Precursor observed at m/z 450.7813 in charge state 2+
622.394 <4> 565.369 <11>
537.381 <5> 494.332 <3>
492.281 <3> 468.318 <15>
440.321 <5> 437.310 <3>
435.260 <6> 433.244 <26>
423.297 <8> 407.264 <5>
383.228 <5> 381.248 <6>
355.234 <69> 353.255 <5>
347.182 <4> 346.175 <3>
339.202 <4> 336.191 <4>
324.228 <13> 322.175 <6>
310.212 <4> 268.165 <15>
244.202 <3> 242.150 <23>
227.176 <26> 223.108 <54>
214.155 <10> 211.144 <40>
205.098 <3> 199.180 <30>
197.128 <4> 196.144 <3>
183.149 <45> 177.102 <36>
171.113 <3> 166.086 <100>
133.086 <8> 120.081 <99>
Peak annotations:
* 166.086 = y1
* 120.081 = Imm-F
* 355.234 = b3
* 223.108 = y2
* 183.149 = int(LP-CO)
* 211.144 = int(LP)
* 199.180 = a2
* 227.176 = b2
* 433.244 = y4
* 242.150 = int(LQ)
* 268.165 = int(PLG)
* 468.318 = b4
* 324.228 = int(LPL)
* 565.369 = b5
* 214.155 = int(LQ-CO)
* 381.248 = int(LPLG)
* 440.321 = a4
* 339.202 = int(QLP)
* 336.191 = y3
* 205.098 = y2-H2O
* 171.113 = int(LG)
Peptide candidates:
* LLQLPLGF, 0.99
Elemental formula: C45H73N9O10
Theoretical neutral mass: 899.5480 Da
Explained intensity: 84%
Backbone bonds with an ion: 6 of 7
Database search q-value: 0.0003
From protein: N-acetylmuramoyl-L-alanine amidase (PGLYRP2, Q96PD5)
Location: 399-406
Residues the ladder does not order: none

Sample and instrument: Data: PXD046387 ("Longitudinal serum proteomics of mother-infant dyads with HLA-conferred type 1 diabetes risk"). Taxon: Homo sapiens. Sample details: material: cord blood serum; clinical group: HLA-conferred type 1 diabetes risk; time: birth. Proteolysis was carried out with trypsin. Which instrument and fragmentation? Q Exactive HF and HCD.